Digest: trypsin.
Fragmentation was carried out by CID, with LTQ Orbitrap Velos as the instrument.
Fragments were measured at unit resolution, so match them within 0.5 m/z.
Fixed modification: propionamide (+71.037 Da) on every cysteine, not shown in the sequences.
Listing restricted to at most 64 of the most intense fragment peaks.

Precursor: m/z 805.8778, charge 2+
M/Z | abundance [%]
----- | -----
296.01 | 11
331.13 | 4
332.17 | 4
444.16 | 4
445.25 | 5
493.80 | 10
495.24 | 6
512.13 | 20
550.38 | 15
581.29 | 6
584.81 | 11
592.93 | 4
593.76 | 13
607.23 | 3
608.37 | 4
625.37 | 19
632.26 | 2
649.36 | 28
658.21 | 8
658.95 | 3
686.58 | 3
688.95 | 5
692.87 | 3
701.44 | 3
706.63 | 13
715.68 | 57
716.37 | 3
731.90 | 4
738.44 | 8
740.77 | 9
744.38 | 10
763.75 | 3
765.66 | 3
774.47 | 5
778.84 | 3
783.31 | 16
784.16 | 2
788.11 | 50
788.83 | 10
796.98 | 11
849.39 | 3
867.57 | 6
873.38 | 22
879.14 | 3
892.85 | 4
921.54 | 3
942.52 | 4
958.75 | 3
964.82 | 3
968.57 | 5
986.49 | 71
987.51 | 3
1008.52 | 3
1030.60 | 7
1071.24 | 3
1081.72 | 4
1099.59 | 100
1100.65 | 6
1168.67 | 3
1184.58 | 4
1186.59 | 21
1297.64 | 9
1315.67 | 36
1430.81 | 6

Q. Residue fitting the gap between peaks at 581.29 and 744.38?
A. Gap of 163.09 observed, consistent with residue mass 163.06 for tyrosine (Y).

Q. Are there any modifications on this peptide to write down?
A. No reportable modification.

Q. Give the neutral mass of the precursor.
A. 1609.741 Da, the result of (m/z minus 1.00728) times 2.

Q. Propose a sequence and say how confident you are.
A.
* HPQAFYEILSENY: very high, 99%

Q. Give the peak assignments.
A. y2 296.01 | b8 2+ 493.80 | y4-NH3 495.24 | y4 512.13 | b9 2+ 550.38 | b5 581.29 | b10-H2O 2+ 584.81 | b10 2+ 593.76 | y5-H2O 607.23 | y5-NH3 608.37 | y5 625.37 | b11-H2O 2+ 649.36 | b12 2+ 715.68 | a6 716.37 | y6 738.44 | b6 744.38 | prec-H2O 2+ 796.98 | y7-H2O 849.39 | y7 867.57 | b7 873.38 | b8-H2O 968.57 | b8 986.49 | b8 isotope 987.51 | y8 1030.60 | b9-H2O 1081.72 | b9 1099.59 | b9 isotope 1100.65 | b10-H2O 1168.67 | b10 1186.59 | b11-H2O 1297.64 | b11 1315.67